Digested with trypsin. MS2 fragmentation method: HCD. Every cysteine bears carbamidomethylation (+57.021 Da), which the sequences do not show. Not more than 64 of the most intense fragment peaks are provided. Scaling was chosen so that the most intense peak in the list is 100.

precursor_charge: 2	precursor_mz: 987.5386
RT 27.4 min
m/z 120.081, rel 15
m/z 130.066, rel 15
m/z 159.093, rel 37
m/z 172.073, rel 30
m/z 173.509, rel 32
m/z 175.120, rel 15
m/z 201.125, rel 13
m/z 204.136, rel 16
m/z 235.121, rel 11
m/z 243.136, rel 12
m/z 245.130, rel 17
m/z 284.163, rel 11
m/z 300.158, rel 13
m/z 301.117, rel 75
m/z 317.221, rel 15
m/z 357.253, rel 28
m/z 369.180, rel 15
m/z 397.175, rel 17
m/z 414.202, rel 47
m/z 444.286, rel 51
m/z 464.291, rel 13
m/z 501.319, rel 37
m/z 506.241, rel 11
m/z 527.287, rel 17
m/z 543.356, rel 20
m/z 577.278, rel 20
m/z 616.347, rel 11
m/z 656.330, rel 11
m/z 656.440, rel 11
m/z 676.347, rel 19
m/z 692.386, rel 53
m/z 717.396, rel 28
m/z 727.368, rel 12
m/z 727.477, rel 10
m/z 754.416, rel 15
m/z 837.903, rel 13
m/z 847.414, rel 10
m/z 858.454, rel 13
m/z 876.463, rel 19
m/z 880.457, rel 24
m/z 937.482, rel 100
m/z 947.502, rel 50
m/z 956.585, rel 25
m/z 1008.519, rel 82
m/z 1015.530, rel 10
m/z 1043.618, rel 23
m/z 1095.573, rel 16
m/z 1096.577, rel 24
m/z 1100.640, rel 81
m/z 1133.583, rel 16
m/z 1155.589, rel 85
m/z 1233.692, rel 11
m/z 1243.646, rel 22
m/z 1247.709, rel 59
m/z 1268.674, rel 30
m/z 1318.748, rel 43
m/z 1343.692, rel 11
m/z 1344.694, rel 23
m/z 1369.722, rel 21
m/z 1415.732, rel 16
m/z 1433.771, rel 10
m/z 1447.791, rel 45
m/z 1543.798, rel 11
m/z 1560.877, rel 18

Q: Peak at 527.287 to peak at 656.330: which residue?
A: Between the peaks lies a gap of 129.043, matching glutamate (E), for which the residue mass is 129.043.

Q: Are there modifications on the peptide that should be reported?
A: No.

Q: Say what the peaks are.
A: 120.081 is F immonium, 172.073 is b2, 284.163 is int. VSP, 300.158 is int. GEL, 301.117 is b3, 357.253 is y3, 397.175 is b4-NH3, 414.202 is b4, 444.286 is y4, 527.287 is b5, 543.356 is y5, 656.330 is b6, 656.440 is y6, 727.368 is b7, 727.477 is y7, 956.585 is y10, 1043.618 is y11, 1100.640 is y12, 1247.709 is y13, 1318.748 is y14, 1447.791 is y15, 1560.877 is y16

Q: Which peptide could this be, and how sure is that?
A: NGELLEAFGSGTAAIVSPIK
Certainty: 0.99
Likely interfering peptide: ISTEGAATFFGAQPMFLGK, charge 2, m/z 987.00; its peaks: 201.125 is b2, 204.136 is y2, 317.221 is y3, 464.291 is y4, 692.386 is y6, 1095.573 is y10, 1343.692 is y12